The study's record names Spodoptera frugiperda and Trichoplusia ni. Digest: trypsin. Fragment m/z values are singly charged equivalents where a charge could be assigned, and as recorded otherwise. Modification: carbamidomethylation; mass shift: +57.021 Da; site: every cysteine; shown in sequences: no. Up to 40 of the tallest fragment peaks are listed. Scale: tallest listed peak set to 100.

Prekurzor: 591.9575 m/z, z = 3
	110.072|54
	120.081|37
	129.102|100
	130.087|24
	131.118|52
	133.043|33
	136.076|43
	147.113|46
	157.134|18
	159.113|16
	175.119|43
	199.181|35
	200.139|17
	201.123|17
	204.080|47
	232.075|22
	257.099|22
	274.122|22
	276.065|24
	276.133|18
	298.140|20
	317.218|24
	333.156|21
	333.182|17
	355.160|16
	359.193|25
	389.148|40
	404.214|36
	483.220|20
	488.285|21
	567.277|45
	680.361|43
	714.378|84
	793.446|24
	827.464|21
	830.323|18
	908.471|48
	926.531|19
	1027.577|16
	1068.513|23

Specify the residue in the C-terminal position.
Arginine, symbol R.

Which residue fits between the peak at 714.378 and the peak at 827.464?
Gap 113.086: leucine or isoleucine (L/I), residue mass 113.084.

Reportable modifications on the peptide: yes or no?
No reportable modification.

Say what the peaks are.
110.07 Imm-H, 133.04 a(1), 136.08 Imm-Y, 175.12 y(1), 204.08 a(2), 232.08 b(2), 298.14 int(PEA), 488.29 y(4), 714.38 y(6), 827.46 y(7), 830.32 b(7)-H2O, 926.53 y(8), 1027.58 y(9)

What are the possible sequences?
CAYTNHTVLPEALER - 0.99

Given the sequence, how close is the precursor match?
Theoretical m/z 591.9578; mass error -0.5 ppm.

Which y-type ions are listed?
y1, y4, y6, y7, y8 and y9.